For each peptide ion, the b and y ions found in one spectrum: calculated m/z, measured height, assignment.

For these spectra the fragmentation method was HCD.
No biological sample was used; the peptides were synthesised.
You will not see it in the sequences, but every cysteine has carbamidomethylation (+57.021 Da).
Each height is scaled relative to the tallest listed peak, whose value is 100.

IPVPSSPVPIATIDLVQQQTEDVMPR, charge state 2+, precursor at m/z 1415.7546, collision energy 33
(175.119,32) y1
(211.144,100) b2
(272.172,51) y2
(310.213,41) b3
(403.212,32) y3
(407.265,32) b4
(494.297,15) b5
(502.281,86) y4
(581.329,25) b6
(617.308,30) y5
(678.382,15) b7
(777.451,60) b8
(847.398,24) y7
(975.456,23) y8
(1027.533,28) y18++
(1103.515,38) y9
(1231.574,54) y10
(1261.152,31) y23++
(1330.642,38) y11
(1443.726,53) y12
(1558.753,46) y13
(1671.837,25) y14
(1772.885,26) y15
(1843.922,35) y16

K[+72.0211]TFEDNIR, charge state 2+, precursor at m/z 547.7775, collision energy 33
(175.119,25) y1
(288.203,4) y2
(302.171,14) b2
(402.246,18) y3
(449.239,4) b3
(517.273,17) y4
(646.315,24) y5
(693.309,1) b5
(793.384,100) y6
(894.432,67) y7

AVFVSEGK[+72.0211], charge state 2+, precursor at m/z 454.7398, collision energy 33
(171.113,35) b2
(318.181,7) b3
(369.687,2) y6++
(405.198,18) y3
(492.230,100) y4
(591.298,44) y5
(690.346,2) b7
(738.367,90) y6
(837.435,2) y7

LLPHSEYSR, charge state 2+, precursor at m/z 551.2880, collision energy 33
(175.119,4) y1
(227.175,8) b2
(262.151,2) y2
(389.678,64) y6++
(425.214,7) y3
(438.204,100) y7++
(494.746,5) y8++
(554.257,7) y4
(641.289,67) y5
(778.348,23) y6
(875.401,66) y7